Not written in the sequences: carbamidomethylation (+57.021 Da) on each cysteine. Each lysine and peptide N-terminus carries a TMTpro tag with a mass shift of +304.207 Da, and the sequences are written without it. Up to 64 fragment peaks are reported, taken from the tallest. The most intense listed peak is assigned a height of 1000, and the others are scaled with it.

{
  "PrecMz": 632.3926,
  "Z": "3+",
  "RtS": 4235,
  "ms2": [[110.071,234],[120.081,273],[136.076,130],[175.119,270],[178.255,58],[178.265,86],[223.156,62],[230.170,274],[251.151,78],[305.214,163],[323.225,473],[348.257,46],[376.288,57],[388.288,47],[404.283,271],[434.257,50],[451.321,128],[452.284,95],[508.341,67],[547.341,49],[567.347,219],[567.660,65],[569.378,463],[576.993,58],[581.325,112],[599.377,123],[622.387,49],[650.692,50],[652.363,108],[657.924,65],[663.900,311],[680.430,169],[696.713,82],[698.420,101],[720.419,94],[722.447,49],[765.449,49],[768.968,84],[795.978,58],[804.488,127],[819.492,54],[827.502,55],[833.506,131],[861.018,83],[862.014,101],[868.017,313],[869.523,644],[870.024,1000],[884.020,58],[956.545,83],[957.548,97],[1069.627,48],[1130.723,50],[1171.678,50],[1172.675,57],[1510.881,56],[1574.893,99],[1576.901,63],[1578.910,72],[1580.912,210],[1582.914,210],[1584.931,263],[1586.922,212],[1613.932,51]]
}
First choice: FEALKEPLAIR - confident
Chemical formula: C76[13C]14H149N17[15N]4O22; Monoisotopic mass: 1894.1537 Da; Precursor mass error: +1.2 ppm; Share of listed intensity explained: 27%; Bonds covered: 9 of 10; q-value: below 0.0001; Measured neutral mass: 1894.156 Da
Identified fragments:
y(1)+ 175.119
y(5)+ 569.378
y(6)+ 698.420
y(7)+ 1130.723
y(9)++ 657.924
y(10)++ 722.447
b(1)+ 452.284
b(2)+ 581.325
b(3)+ 652.363
b(4)+ 765.449
b(5)++ 599.377
b(6)++ 663.900
b(8)++ 768.968
b(9)++ 804.488
b(9)-NH3++ 795.978
immonium F 120.081
tag ion 305.214

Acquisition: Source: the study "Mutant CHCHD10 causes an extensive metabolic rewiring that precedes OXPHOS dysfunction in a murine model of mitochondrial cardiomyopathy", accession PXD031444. Taxon: Mus musculus. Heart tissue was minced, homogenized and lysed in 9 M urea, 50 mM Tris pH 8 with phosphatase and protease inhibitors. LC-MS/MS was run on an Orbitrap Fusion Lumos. Conditions of this sample: material: heart. Enzyme: trypsin. Instrument: Orbitrap Fusion Lumos (fragmentation by HCD).